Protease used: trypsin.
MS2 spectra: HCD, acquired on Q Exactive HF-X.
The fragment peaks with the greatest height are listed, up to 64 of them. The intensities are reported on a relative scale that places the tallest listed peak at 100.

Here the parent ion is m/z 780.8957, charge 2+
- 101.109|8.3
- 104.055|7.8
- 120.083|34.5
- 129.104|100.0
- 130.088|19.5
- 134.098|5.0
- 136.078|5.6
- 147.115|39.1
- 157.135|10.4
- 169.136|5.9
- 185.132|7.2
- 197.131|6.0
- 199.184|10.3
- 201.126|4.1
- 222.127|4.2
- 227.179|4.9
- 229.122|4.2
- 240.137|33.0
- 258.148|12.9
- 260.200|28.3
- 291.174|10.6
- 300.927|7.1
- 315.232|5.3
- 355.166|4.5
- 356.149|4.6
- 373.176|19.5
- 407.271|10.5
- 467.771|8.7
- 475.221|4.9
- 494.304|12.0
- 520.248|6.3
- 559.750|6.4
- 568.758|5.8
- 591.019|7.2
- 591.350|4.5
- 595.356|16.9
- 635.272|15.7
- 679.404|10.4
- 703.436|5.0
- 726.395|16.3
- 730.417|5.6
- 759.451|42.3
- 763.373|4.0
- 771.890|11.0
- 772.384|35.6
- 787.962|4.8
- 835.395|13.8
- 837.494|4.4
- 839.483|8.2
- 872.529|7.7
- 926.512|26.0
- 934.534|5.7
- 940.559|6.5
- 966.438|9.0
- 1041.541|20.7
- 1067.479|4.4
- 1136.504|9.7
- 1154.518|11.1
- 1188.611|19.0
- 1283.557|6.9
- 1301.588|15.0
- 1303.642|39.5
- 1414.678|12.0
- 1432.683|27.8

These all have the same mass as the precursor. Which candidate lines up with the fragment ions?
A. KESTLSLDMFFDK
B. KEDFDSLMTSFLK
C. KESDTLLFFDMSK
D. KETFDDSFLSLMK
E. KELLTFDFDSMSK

It's B: KEDFDSLMTSFLK.

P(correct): 99%
Fragment assignments:
101.11 a1
104.06 imm(M)
120.08 imm(F)
129.10 y1-H2O
130.09 y1-NH3
147.12 y1
201.13 int(SL)
240.14 b2-H2O
258.15 b2
260.20 y2
355.17 b3-H2O
356.15 b3-NH3
373.18 b3
407.27 y3
494.30 y4
520.25 b4
568.76 b10-H2O(2+)
595.36 y5
635.27 b5
726.40 y6
771.89 parent-H2O(2+)
772.38 parent-NH3(2+)
835.40 b7
839.48 y7
926.51 y8
966.44 b8
1041.54 y9
1067.48 b9
1136.50 b10-H2O
1154.52 b10
1188.61 y10
1301.59 b11
1303.64 y11
1414.68 b12
1432.68 y12